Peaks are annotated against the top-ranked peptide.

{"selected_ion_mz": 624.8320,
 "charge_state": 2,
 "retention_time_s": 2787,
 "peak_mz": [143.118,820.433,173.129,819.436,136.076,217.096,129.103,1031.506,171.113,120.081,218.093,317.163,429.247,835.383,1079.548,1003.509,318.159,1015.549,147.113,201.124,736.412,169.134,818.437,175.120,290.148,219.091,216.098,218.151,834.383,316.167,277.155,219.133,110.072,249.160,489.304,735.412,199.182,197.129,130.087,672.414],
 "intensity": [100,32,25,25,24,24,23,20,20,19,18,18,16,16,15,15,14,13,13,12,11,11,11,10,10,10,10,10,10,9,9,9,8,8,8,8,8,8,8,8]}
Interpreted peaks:
147.113 y(1)
218.151 y(2)
489.304 y(5)
735.412 y(7)
171.113 b(2)
1031.506 b(10)
129.103 y(1)-H2O
130.087 y(1)-NH3
201.124 y(2)-NH3
143.118 a(2)
1003.509 a(10)
Best hit: GIDDIM(+15.99)VSLAAK
Conf.: 90%
Modifications: oxidation on M6
Molecular formula: C53H93N13O19S
Mass error: +5.0 ppm
Explained intensity: 37%
Bonds covered: 5 of 11
Neutral mass: 1247.649 Da
Residues the ladder does not order: G1-I2, D3-I5, M6-V7, S8-A10

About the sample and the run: The analysed material came from Arabidopsis thaliana. Conditions of this sample: strain: Col-0; genotype: wild type; treatment: 15N metabolic labelling. The digestion used trypsin. Fragmentation was carried out by HCD, with Orbitrap Exploris 240 as the instrument.